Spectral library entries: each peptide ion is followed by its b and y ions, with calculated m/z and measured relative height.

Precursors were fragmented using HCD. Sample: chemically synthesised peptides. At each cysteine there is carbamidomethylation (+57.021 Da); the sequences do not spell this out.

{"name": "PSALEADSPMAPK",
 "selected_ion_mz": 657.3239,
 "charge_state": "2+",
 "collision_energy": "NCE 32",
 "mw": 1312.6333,
 "peakList": [
  {"mz": 256.129, "intensity": 100.0, "ion": "b3"},
  {"mz": 244.166, "intensity": 99.0, "ion": "y2"},
  {"mz": 945.435, "intensity": 80.0, "ion": "y9"},
  {"mz": 816.392, "intensity": 65.0, "ion": "y8"},
  {"mz": 185.092, "intensity": 50.0, "ion": "b2"},
  {"mz": 630.328, "intensity": 45.0, "ion": "y6"},
  {"mz": 1216.588, "intensity": 37.0, "ion": "y12"},
  {"mz": 543.296, "intensity": 36.0, "ion": "y5"},
  {"mz": 1058.519, "intensity": 33.0, "ion": "y10"},
  {"mz": 1129.556, "intensity": 33.0, "ion": "y11"},
  {"mz": 745.355, "intensity": 29.0, "ion": "y7"},
  {"mz": 369.213, "intensity": 28.0, "ion": "b4"},
  {"mz": 315.203, "intensity": 22.0, "ion": "y3"},
  {"mz": 498.256, "intensity": 20.0, "ion": "b5"},
  {"mz": 147.113, "intensity": 12.0, "ion": "y1"},
  {"mz": 684.320, "intensity": 11.0, "ion": "b7"},
  {"mz": 569.293, "intensity": 8.0, "ion": "b6"},
  {"mz": 771.352, "intensity": 8.0, "ion": "b8"},
  {"mz": 1070.482, "intensity": 7.0, "ion": "b11"},
  {"mz": 999.445, "intensity": 5.0, "ion": "b10"},
  {"mz": 529.763, "intensity": 3.0, "ion": "y10^2"},
  {"mz": 868.405, "intensity": 3.0, "ion": "b9"},
  {"mz": 446.243, "intensity": 2.0, "ion": "y4"},
  {"mz": 565.282, "intensity": 1.0, "ion": "y11^2"}
]}

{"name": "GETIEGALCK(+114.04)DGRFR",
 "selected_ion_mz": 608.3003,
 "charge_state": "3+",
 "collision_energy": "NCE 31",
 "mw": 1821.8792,
 "peakList": [
  {"mz": 711.849, "intensity": 100.0, "ion": "y11^2"},
  {"mz": 647.328, "intensity": 55.0, "ion": "y10^2"},
  {"mz": 818.915, "intensity": 36.0, "ion": "y13^2"},
  {"mz": 768.391, "intensity": 33.0, "ion": "y12^2"},
  {"mz": 187.071, "intensity": 12.0, "ion": "b2"},
  {"mz": 288.119, "intensity": 11.0, "ion": "b3"},
  {"mz": 583.298, "intensity": 5.0, "ion": "y8^2"},
  {"mz": 618.817, "intensity": 5.0, "ion": "y9^2"},
  {"mz": 526.756, "intensity": 3.0, "ion": "y7^2"},
  {"mz": 535.310, "intensity": 3.0, "ion": "y4"},
  {"mz": 175.119, "intensity": 2.0, "ion": "y1"},
  {"mz": 268.159, "intensity": 1.0, "ion": "y4^2"},
  {"mz": 401.203, "intensity": 1.0, "ion": "b4"}
]}

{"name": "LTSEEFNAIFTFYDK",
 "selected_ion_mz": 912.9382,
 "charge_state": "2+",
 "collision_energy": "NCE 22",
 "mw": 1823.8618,
 "peakList": [
  {"mz": 820.388, "intensity": 100.0, "ion": "y6"},
  {"mz": 933.472, "intensity": 55.0, "ion": "y7"},
  {"mz": 1118.552, "intensity": 55.0, "ion": "y9"},
  {"mz": 1265.620, "intensity": 55.0, "ion": "y10"},
  {"mz": 673.319, "intensity": 50.0, "ion": "y5"},
  {"mz": 1005.489, "intensity": 45.0, "ion": "b9"},
  {"mz": 425.203, "intensity": 40.0, "ion": "y3"},
  {"mz": 572.271, "intensity": 40.0, "ion": "y4"},
  {"mz": 215.139, "intensity": 35.0, "ion": "b2"},
  {"mz": 1004.509, "intensity": 35.0, "ion": "y8"},
  {"mz": 560.256, "intensity": 30.0, "ion": "b5"},
  {"mz": 805.872, "intensity": 30.0, "ion": "y13^2"},
  {"mz": 1394.663, "intensity": 30.0, "ion": "y11"},
  {"mz": 262.140, "intensity": 25.0, "ion": "y2"},
  {"mz": 892.405, "intensity": 25.0, "ion": "b8"},
  {"mz": 1610.737, "intensity": 25.0, "ion": "y13"},
  {"mz": 707.325, "intensity": 20.0, "ion": "b6"},
  {"mz": 431.214, "intensity": 15.0, "ion": "b4"},
  {"mz": 147.113, "intensity": 10.0, "ion": "y1"},
  {"mz": 856.396, "intensity": 10.0, "ion": "y14^2"},
  {"mz": 1152.557, "intensity": 10.0, "ion": "b10"},
  {"mz": 1523.705, "intensity": 10.0, "ion": "y12"}
]}

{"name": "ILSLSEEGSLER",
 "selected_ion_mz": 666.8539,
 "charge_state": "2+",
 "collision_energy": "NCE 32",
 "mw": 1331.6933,
 "peakList": [
  {"mz": 1106.532, "intensity": 100.0, "ion": "y10"},
  {"mz": 906.416, "intensity": 88.0, "ion": "y8"},
  {"mz": 227.175, "intensity": 53.0, "ion": "b2"},
  {"mz": 561.299, "intensity": 35.0, "ion": "y5"},
  {"mz": 314.207, "intensity": 30.0, "ion": "b3"},
  {"mz": 690.342, "intensity": 29.0, "ion": "y6"},
  {"mz": 819.384, "intensity": 27.0, "ion": "y7"},
  {"mz": 1019.500, "intensity": 23.0, "ion": "y9"},
  {"mz": 175.119, "intensity": 17.0, "ion": "y1"},
  {"mz": 1219.616, "intensity": 9.0, "ion": "y11"},
  {"mz": 504.278, "intensity": 6.0, "ion": "y4"},
  {"mz": 304.162, "intensity": 5.0, "ion": "y2"},
  {"mz": 417.246, "intensity": 3.0, "ion": "y3"},
  {"mz": 453.712, "intensity": 1.0, "ion": "y8^2"},
  {"mz": 510.254, "intensity": 1.0, "ion": "y9^2"}
]}

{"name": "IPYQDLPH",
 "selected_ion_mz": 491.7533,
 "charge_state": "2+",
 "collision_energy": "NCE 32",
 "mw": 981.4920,
 "peakList": [
  {"mz": 435.211, "intensity": 100.0, "ion": "y7^2"},
  {"mz": 253.130, "intensity": 79.0, "ion": "y2"},
  {"mz": 772.362, "intensity": 46.0, "ion": "y6"},
  {"mz": 156.077, "intensity": 35.0, "ion": "y1"},
  {"mz": 609.299, "intensity": 29.0, "ion": "y5"},
  {"mz": 869.415, "intensity": 25.0, "ion": "y7"},
  {"mz": 617.293, "intensity": 23.0, "ion": "b5"},
  {"mz": 481.241, "intensity": 14.0, "ion": "y4"},
  {"mz": 211.144, "intensity": 13.0, "ion": "b2"},
  {"mz": 366.214, "intensity": 9.0, "ion": "y3"}
]}

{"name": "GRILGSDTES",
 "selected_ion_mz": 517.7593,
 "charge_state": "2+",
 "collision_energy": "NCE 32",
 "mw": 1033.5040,
 "peakList": [
  {"mz": 699.378, "intensity": 100.0, "ion": "b7"},
  {"mz": 800.426, "intensity": 64.0, "ion": "b8"},
  {"mz": 440.298, "intensity": 32.0, "ion": "b4"},
  {"mz": 929.469, "intensity": 29.0, "ion": "b9"},
  {"mz": 106.050, "intensity": 26.0, "ion": "y1"},
  {"mz": 584.352, "intensity": 19.0, "ion": "b6"},
  {"mz": 497.319, "intensity": 18.0, "ion": "b5"},
  {"mz": 400.717, "intensity": 9.0, "ion": "b8^2"},
  {"mz": 214.130, "intensity": 7.0, "ion": "b2"},
  {"mz": 235.092, "intensity": 4.0, "ion": "y2"},
  {"mz": 327.214, "intensity": 4.0, "ion": "b3"},
  {"mz": 350.193, "intensity": 3.0, "ion": "b7^2"}
]}

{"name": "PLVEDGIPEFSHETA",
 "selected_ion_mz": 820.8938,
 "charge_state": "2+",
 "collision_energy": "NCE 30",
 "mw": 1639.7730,
 "peakList": [
  {"mz": 917.400, "intensity": 100.0, "ion": "y8"},
  {"mz": 211.144, "intensity": 93.0, "ion": "b2"},
  {"mz": 821.440, "intensity": 74.0, "ion": "b8"},
  {"mz": 310.213, "intensity": 32.0, "ion": "b3"},
  {"mz": 724.388, "intensity": 24.0, "ion": "b7"},
  {"mz": 611.304, "intensity": 22.0, "ion": "b6"},
  {"mz": 439.255, "intensity": 21.0, "ion": "b4"},
  {"mz": 554.282, "intensity": 21.0, "ion": "b5"},
  {"mz": 1087.505, "intensity": 16.0, "ion": "y10"},
  {"mz": 1331.575, "intensity": 16.0, "ion": "y12"},
  {"mz": 1430.643, "intensity": 16.0, "ion": "y13"},
  {"mz": 1202.532, "intensity": 12.0, "ion": "y11"},
  {"mz": 457.204, "intensity": 10.0, "ion": "y4"},
  {"mz": 544.236, "intensity": 10.0, "ion": "y5"},
  {"mz": 691.305, "intensity": 8.0, "ion": "y6"},
  {"mz": 725.846, "intensity": 8.0, "ion": "b13^2"}
]}

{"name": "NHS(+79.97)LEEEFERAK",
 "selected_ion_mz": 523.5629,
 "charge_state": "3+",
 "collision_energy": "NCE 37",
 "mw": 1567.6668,
 "peakList": [
  {"mz": 650.362, "intensity": 100.0, "ion": "y5"},
  {"mz": 503.294, "intensity": 60.0, "ion": "y4"},
  {"mz": 252.109, "intensity": 59.0, "ion": "b2"},
  {"mz": 779.405, "intensity": 43.0, "ion": "y6"},
  {"mz": 325.685, "intensity": 23.0, "ion": "y5^2"},
  {"mz": 374.251, "intensity": 22.0, "ion": "y3"},
  {"mz": 908.447, "intensity": 22.0, "ion": "y7"},
  {"mz": 661.234, "intensity": 18.0, "ion": "b5"},
  {"mz": 147.113, "intensity": 12.0, "ion": "y1"},
  {"mz": 419.107, "intensity": 11.0, "ion": "b3"},
  {"mz": 790.277, "intensity": 9.0, "ion": "b6"},
  {"mz": 218.150, "intensity": 5.0, "ion": "y2"},
  {"mz": 390.206, "intensity": 5.0, "ion": "y6^2"},
  {"mz": 1037.490, "intensity": 5.0, "ion": "y8"},
  {"mz": 187.629, "intensity": 4.0, "ion": "y3^2"},
  {"mz": 532.192, "intensity": 4.0, "ion": "b4"},
  {"mz": 454.727, "intensity": 3.0, "ion": "y7^2"},
  {"mz": 519.249, "intensity": 2.0, "ion": "y8^2"},
  {"mz": 575.791, "intensity": 2.0, "ion": "y9^2"}
]}

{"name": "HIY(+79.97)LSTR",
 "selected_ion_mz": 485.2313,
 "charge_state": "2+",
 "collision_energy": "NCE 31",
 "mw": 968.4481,
 "peakList": [
  {"mz": 719.312, "intensity": 100.0, "ion": "y5"},
  {"mz": 832.396, "intensity": 72.0, "ion": "y6"},
  {"mz": 251.150, "intensity": 38.0, "ion": "b2"},
  {"mz": 175.119, "intensity": 20.0, "ion": "y1"},
  {"mz": 476.283, "intensity": 11.0, "ion": "y4"},
  {"mz": 494.180, "intensity": 8.0, "ion": "b3"},
  {"mz": 363.199, "intensity": 7.0, "ion": "y3"},
  {"mz": 276.167, "intensity": 6.0, "ion": "y2"},
  {"mz": 416.702, "intensity": 5.0, "ion": "y6^2"},
  {"mz": 607.264, "intensity": 5.0, "ion": "b4"},
  {"mz": 694.296, "intensity": 3.0, "ion": "b5"}
]}

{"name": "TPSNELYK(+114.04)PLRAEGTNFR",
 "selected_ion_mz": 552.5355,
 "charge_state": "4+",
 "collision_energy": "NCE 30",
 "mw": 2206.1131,
 "peakList": [
  {"mz": 580.812, "intensity": 100.0, "ion": "y10^2"},
  {"mz": 783.413, "intensity": 20.0, "ion": "y12^2"},
  {"mz": 701.881, "intensity": 18.0, "ion": "y11^2"},
  {"mz": 529.225, "intensity": 8.0, "ion": "b5"},
  {"mz": 642.309, "intensity": 6.0, "ion": "b6"},
  {"mz": 702.696, "intensity": 5.0, "ion": "y17^3"},
  {"mz": 387.544, "intensity": 4.0, "ion": "y10^3"},
  {"mz": 522.611, "intensity": 4.0, "ion": "y12^3"},
  {"mz": 532.286, "intensity": 4.0, "ion": "y9^2"},
  {"mz": 839.955, "intensity": 4.0, "ion": "y13^2"},
  {"mz": 468.257, "intensity": 3.0, "ion": "y11^3"},
  {"mz": 594.299, "intensity": 3.0, "ion": "y5"},
  {"mz": 805.373, "intensity": 3.0, "ion": "b7"},
  {"mz": 199.108, "intensity": 2.0, "ion": "b2"},
  {"mz": 400.183, "intensity": 2.0, "ion": "b4"},
  {"mz": 475.744, "intensity": 2.0, "ion": "y8^2"},
  {"mz": 794.379, "intensity": 2.0, "ion": "y7"},
  {"mz": 904.476, "intensity": 2.0, "ion": "y14^2"},
  {"mz": 1005.014, "intensity": 2.0, "ion": "y16^2"},
  {"mz": 436.230, "intensity": 1.0, "ion": "y3"},
  {"mz": 670.345, "intensity": 1.0, "ion": "y16^3"},
  {"mz": 961.498, "intensity": 1.0, "ion": "y15^2"}
]}

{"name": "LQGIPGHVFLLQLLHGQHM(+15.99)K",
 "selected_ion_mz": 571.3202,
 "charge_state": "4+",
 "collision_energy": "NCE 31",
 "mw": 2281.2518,
 "peakList": [
  {"mz": 624.342, "intensity": 100.0, "ion": "y16^3"},
  {"mz": 242.150, "intensity": 35.0, "ion": "b2"},
  {"mz": 936.009, "intensity": 24.0, "ion": "y16^2"},
  {"mz": 740.908, "intensity": 21.0, "ion": "y12^2"},
  {"mz": 299.171, "intensity": 20.0, "ion": "b3"},
  {"mz": 572.984, "intensity": 17.0, "ion": "y14^3"},
  {"mz": 753.346, "intensity": 15.0, "ion": "y6"},
  {"mz": 790.443, "intensity": 14.0, "ion": "y13^2"},
  {"mz": 294.148, "intensity": 11.0, "ion": "y2"},
  {"mz": 377.177, "intensity": 11.0, "ion": "y6^2"},
  {"mz": 616.287, "intensity": 11.0, "ion": "y5"},
  {"mz": 667.374, "intensity": 7.0, "ion": "y11^2"},
  {"mz": 681.044, "intensity": 7.0, "ion": "y18^3"},
  {"mz": 708.922, "intensity": 7.0, "ion": "b13^2"},
  {"mz": 866.430, "intensity": 7.0, "ion": "y7"},
  {"mz": 610.832, "intensity": 6.0, "ion": "y10^2"},
  {"mz": 147.113, "intensity": 5.0, "ion": "y1"},
  {"mz": 591.991, "intensity": 5.0, "ion": "y15^3"},
  {"mz": 887.483, "intensity": 5.0, "ion": "y15^2"},
  {"mz": 979.514, "intensity": 5.0, "ion": "y8"},
  {"mz": 352.198, "intensity": 4.0, "ion": "b7^2"},
  {"mz": 431.207, "intensity": 4.0, "ion": "y3"},
  {"mz": 554.290, "intensity": 4.0, "ion": "y9^2"},
  {"mz": 858.972, "intensity": 3.0, "ion": "y14^2"},
  {"mz": 433.719, "intensity": 2.0, "ion": "y7^2"},
  {"mz": 662.036, "intensity": 2.0, "ion": "y17^3"},
  {"mz": 703.389, "intensity": 2.0, "ion": "b7"},
  {"mz": 412.255, "intensity": 1.0, "ion": "b4"},
  {"mz": 531.808, "intensity": 1.0, "ion": "b10^2"},
  {"mz": 1107.573, "intensity": 1.0, "ion": "y9"}
]}

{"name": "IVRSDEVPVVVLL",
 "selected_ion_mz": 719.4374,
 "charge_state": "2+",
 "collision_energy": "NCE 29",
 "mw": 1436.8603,
 "peakList": [
  {"mz": 547.814, "intensity": 100.0, "ion": "b10^2"},
  {"mz": 1094.620, "intensity": 79.0, "ion": "b10"},
  {"mz": 498.280, "intensity": 65.0, "ion": "b9^2"},
  {"mz": 995.552, "intensity": 59.0, "ion": "b9"},
  {"mz": 448.745, "intensity": 55.0, "ion": "b8^2"},
  {"mz": 1193.689, "intensity": 53.0, "ion": "b11"},
  {"mz": 799.431, "intensity": 47.0, "ion": "b7"},
  {"mz": 213.160, "intensity": 38.0, "ion": "b2"},
  {"mz": 245.186, "intensity": 38.0, "ion": "y2"},
  {"mz": 597.348, "intensity": 25.0, "ion": "b11^2"},
  {"mz": 1225.715, "intensity": 11.0, "ion": "y11"},
  {"mz": 700.362, "intensity": 6.0, "ion": "b6"},
  {"mz": 132.102, "intensity": 5.0, "ion": "y1"},
  {"mz": 344.254, "intensity": 5.0, "ion": "y3"},
  {"mz": 400.219, "intensity": 4.0, "ion": "b7^2"},
  {"mz": 639.444, "intensity": 4.0, "ion": "y6"},
  {"mz": 653.890, "intensity": 4.0, "ion": "b12^2"},
  {"mz": 1306.773, "intensity": 3.0, "ion": "b12"},
  {"mz": 571.320, "intensity": 2.0, "ion": "b5"}
]}

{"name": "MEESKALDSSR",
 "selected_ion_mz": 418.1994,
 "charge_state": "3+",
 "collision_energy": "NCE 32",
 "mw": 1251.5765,
 "peakList": [
  {"mz": 648.331, "intensity": 100.0, "ion": "y6"},
  {"mz": 577.294, "intensity": 61.0, "ion": "y5"},
  {"mz": 349.183, "intensity": 60.0, "ion": "y3"},
  {"mz": 464.210, "intensity": 59.0, "ion": "y4"},
  {"mz": 561.275, "intensity": 54.0, "ion": "y10^2"},
  {"mz": 496.754, "intensity": 25.0, "ion": "y9^2"},
  {"mz": 175.119, "intensity": 21.0, "ion": "y1"},
  {"mz": 432.233, "intensity": 19.0, "ion": "y8^2"},
  {"mz": 605.260, "intensity": 18.0, "ion": "b5"},
  {"mz": 388.717, "intensity": 15.0, "ion": "y7^2"},
  {"mz": 863.458, "intensity": 15.0, "ion": "y8"},
  {"mz": 261.090, "intensity": 13.0, "ion": "b2"},
  {"mz": 776.426, "intensity": 11.0, "ion": "y7"},
  {"mz": 303.134, "intensity": 8.0, "ion": "b5^2"},
  {"mz": 477.165, "intensity": 7.0, "ion": "b4"},
  {"mz": 262.151, "intensity": 6.0, "ion": "y2"},
  {"mz": 338.652, "intensity": 3.0, "ion": "b6^2"},
  {"mz": 390.133, "intensity": 2.0, "ion": "b3"},
  {"mz": 676.297, "intensity": 1.0, "ion": "b6"}
]}

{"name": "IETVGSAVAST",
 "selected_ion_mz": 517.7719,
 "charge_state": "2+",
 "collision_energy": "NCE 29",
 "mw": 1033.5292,
 "peakList": [
  {"mz": 243.134, "intensity": 100.0, "ion": "b2"},
  {"mz": 207.098, "intensity": 88.0, "ion": "y2"},
  {"mz": 120.066, "intensity": 73.0, "ion": "y1"},
  {"mz": 658.341, "intensity": 39.0, "ion": "b7"},
  {"mz": 344.182, "intensity": 29.0, "ion": "b3"},
  {"mz": 757.409, "intensity": 27.0, "ion": "b8"},
  {"mz": 500.271, "intensity": 13.0, "ion": "b5"},
  {"mz": 278.135, "intensity": 9.0, "ion": "y3"},
  {"mz": 792.410, "intensity": 8.0, "ion": "y9"},
  {"mz": 587.304, "intensity": 7.0, "ion": "b6"},
  {"mz": 443.250, "intensity": 6.0, "ion": "b4"},
  {"mz": 691.362, "intensity": 6.0, "ion": "y8"},
  {"mz": 377.203, "intensity": 5.0, "ion": "y4"},
  {"mz": 828.446, "intensity": 5.0, "ion": "b9"},
  {"mz": 448.240, "intensity": 3.0, "ion": "y5"}
]}